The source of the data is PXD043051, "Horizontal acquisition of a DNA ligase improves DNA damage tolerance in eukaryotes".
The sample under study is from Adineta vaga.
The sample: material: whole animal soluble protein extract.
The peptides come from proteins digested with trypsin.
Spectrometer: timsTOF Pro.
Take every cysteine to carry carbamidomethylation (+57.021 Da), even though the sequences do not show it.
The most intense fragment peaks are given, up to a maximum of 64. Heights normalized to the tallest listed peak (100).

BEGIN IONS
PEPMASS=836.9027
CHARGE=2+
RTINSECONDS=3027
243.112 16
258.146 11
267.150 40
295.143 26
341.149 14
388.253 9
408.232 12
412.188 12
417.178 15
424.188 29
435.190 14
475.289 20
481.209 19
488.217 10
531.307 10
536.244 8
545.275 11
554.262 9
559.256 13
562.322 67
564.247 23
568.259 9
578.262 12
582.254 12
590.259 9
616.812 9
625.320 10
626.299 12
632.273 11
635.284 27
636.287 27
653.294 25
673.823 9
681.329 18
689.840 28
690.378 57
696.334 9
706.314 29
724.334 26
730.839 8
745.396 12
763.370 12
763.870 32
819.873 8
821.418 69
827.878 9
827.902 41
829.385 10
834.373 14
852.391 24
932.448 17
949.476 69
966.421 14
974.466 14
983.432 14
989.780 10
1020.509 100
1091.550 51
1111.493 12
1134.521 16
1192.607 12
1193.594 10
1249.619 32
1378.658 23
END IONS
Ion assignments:
388.253 y3
475.289 y4
562.322 y5
690.378 y6
821.418 y7
949.476 y8
1020.509 y9
1091.550 y10
1192.607 y11
1249.619 y12
625.320 y12(2+)
1378.658 y13
689.840 y13(2+)
763.370 y14(2+)
295.143 b2
424.188 b3
481.209 b4
582.254 b5
653.294 b6
724.334 b7
852.391 b8
983.432 b9
1111.493 b10
258.146 y2-NH3
932.448 y8-NH3
616.812 y12-NH3(2+)
681.329 y13-NH3(2+)
564.247 b5-H2O
635.284 b6-H2O
706.314 b7-H2O
834.373 b8-H2O
966.421 b9-NH3
267.150 a2
554.262 a5
696.334 a7
827.902 prec-H2O(2+)
435.190 internal FEGT
Call: FFEGTAAQMQSSLQK (prob. 0.99)
Modified residues: none
Calculated mass: 1671.7927 Da
Matched intensity: 75%
Bonds covered: 12 of 14
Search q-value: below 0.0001
Observed mass: 1671.791 Da